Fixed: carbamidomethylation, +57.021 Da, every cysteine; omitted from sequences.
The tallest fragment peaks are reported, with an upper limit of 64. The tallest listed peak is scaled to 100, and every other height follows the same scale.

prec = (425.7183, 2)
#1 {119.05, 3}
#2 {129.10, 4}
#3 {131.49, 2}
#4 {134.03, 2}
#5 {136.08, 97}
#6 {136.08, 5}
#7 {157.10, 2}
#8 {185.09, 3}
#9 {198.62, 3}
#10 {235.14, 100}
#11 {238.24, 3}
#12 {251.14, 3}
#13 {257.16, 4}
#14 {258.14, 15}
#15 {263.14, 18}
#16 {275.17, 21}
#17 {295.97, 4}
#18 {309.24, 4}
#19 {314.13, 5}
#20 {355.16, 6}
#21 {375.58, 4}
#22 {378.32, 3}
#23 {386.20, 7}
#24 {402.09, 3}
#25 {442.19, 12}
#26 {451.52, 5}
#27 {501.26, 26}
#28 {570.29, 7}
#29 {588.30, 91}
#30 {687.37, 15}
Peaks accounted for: 275.17 = y2 +QK; 501.26 = y4 +PE; 251.14 = y4(2+); 588.30 = y5 +S; 687.37 = y6 +V; 263.14 = b2 +YV; 129.10 = y1-18; 257.16 = y2-18; 258.14 = y2-17; 386.20 = y3-18; 570.29 = y5-18; 235.14 = a2; 157.10 = internal SP-28; 185.09 = internal SP; 314.13 = internal SPE; 355.16 = internal PEQ; 442.19 = internal SPEQ; 136.08 = Y immonium
Hits:
  YVSPEQK (98%)
Modified residues: none
Elemental formula: C38H59N9O13
Monoisotopic mass: 849.4232 Da
Matched intensity: 91%
Measured neutral mass: 849.422 Da
Order not fixed by the main ion series: P4-E5, Q6-K7

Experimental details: This one is from Homo sapiens. The digestion used trypsin. The spectra were recorded with HCD fragmentation.